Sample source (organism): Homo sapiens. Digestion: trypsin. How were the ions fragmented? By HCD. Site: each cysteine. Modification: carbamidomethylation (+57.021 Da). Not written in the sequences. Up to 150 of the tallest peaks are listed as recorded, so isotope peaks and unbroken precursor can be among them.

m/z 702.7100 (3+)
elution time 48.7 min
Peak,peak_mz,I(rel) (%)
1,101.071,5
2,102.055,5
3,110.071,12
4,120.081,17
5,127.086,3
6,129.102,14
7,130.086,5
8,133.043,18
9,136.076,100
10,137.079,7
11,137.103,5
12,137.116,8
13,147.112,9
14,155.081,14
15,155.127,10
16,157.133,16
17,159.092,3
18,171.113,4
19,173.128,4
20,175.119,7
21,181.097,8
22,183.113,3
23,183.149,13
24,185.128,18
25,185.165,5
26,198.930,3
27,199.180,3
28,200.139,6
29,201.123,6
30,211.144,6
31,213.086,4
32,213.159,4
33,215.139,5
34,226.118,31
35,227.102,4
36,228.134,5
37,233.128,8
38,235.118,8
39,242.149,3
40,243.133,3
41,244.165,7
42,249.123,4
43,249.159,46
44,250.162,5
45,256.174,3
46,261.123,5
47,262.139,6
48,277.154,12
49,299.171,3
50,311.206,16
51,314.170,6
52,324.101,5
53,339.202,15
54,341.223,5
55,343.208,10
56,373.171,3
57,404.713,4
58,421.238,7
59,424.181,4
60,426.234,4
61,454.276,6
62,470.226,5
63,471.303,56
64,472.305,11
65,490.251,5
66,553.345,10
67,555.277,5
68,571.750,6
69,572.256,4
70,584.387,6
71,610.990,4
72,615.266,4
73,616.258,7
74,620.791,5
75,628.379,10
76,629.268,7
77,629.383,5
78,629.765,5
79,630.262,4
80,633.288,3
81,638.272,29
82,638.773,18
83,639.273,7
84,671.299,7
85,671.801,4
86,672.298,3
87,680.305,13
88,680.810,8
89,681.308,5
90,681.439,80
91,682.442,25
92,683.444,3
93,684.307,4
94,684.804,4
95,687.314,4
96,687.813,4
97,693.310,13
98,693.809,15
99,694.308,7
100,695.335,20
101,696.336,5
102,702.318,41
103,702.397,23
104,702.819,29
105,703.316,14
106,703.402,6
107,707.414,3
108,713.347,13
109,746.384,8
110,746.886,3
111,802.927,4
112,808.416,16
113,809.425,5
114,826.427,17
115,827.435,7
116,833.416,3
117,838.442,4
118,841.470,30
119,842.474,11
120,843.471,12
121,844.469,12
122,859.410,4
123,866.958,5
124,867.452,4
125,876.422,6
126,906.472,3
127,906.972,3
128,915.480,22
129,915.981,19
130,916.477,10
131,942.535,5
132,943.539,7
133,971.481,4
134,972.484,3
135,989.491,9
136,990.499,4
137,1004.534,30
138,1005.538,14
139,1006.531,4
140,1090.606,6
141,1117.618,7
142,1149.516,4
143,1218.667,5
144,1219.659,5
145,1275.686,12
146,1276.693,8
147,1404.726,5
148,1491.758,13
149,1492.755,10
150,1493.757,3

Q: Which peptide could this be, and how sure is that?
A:
1. IYPGAISEGTIYCPIPARK, 90%

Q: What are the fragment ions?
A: 102.055 -> imm(E), 127.086 -> int. PG-28, 129.102 -> y1-18, 130.086 -> y1-17, 133.043 -> imm(C(cam)), 136.076 -> imm(Y), 137.079 -> imm(Y) M+1, 147.112 -> y1, 155.081 -> int. PG, 157.133 -> int. AI-28, 173.128 -> int. IS-28, 183.113 -> int. IS-18, 183.149 -> int. PI-28, 185.128 -> int. AI, 201.123 -> int. IS, 211.144 -> int. PI, 215.139 -> int. TI, 226.118 -> int. PGA, 233.128 -> int. YP-28, 242.149 -> int. GAI, 249.159 -> a2, 250.162 -> a2 M+1, 261.123 -> int. YP, 277.154 -> b2, 324.101 -> int. YC, 339.202 -> int. PGAI, 341.223 -> y6^2+, 421.238 -> y7^2+, 426.234 -> int. PGAIS, 454.276 -> y4-17, 471.303 -> y4, 472.305 -> y4 M+1, 555.277 -> int. PGAISE, 584.387 -> y5, 681.439 -> y6, 682.442 -> y6 M+1, 683.444 -> y6 M+2, 746.384 -> y13^2+, 746.886 -> y13^2+ M+1, 802.927 -> y14^2+, 838.442 -> y15^2+, 841.470 -> y7, 842.474 -> y7 M+1, 843.471 -> y7 M+2, 844.469 -> y7 M+3, 866.958 -> y16^2+, 867.452 -> y16^2+ M+1, 906.472 -> y17-18^2+, 906.972 -> y17-18^2+ M+1, 915.480 -> y17^2+, 915.981 -> y17^2+ M+1, 916.477 -> y17^2+ M+2, 971.481 -> b10-18, 972.484 -> b10-18 M+1, 989.491 -> b10, 990.499 -> b10 M+1, 1004.534 -> y8, 1005.538 -> y8 M+1, 1117.618 -> y9, 1218.667 -> y10, 1219.659 -> y10 M+1, 1275.686 -> y11, 1276.693 -> y11 M+1, 1404.726 -> y12, 1491.758 -> y13, 1492.755 -> y13 M+1, 1493.757 -> y13 M+2

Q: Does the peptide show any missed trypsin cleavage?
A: 1, namely after R18.

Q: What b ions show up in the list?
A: b2 and b10.

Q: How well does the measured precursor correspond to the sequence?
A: With a calculated m/z of 702.7066, the error comes to +4.8 ppm.

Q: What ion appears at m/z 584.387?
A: At m/z 584.387 the ion is y5, which denotes the last 5 residues (IPARK), charge 1+.